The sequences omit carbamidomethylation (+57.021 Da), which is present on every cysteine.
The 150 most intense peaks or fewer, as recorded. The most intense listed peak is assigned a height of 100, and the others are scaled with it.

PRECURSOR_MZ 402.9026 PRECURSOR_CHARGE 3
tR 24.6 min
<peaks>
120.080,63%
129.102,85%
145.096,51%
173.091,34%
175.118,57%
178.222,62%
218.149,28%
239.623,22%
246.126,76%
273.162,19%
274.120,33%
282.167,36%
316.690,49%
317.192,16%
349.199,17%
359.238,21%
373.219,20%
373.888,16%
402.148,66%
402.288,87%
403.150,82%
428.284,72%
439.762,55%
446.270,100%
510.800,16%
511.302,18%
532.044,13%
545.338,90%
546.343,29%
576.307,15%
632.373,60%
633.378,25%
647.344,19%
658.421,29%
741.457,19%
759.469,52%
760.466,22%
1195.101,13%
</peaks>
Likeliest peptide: APAAHTLVSALR, probability 99%
Modifications: none
Molecular formula: C53H91N17O15
Explained intensity: 32%
Bonds covered: 6 of 11
Species: Mycolicibacterium smegmatis
Residues whose order the peaks leave open: A1-H5, A10-L11
Peak annotations: 175.118 y1, 359.238 y3, 446.270 y4, 545.338 y5, 658.421 y6, 759.469 y7, 741.457 y7-18, 439.762 y8-18^2, 510.800 y10-18^2, 511.302 y10-18^2 13C, 546.343 y5 13C, 760.466 y7 13C

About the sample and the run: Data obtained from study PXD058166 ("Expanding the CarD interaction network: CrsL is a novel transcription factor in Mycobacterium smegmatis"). Species of origin: Mycolicibacterium smegmatis. Experimental condition: material: cells; genotype: CarD-FLAG; treatment: anhydrotetracycline induction; dose: 1 ng/mL anhydrotetracycline; time: stationary phase (24 h); medium: Middlebrook 7H9 with 0.2% glycerol and 0.05% Tween 80; extract: anti-FLAG immunoprecipitation eluate. The proteins were cleaved with trypsin. Run on Orbitrap Fusion Lumos, fragmented with HCD.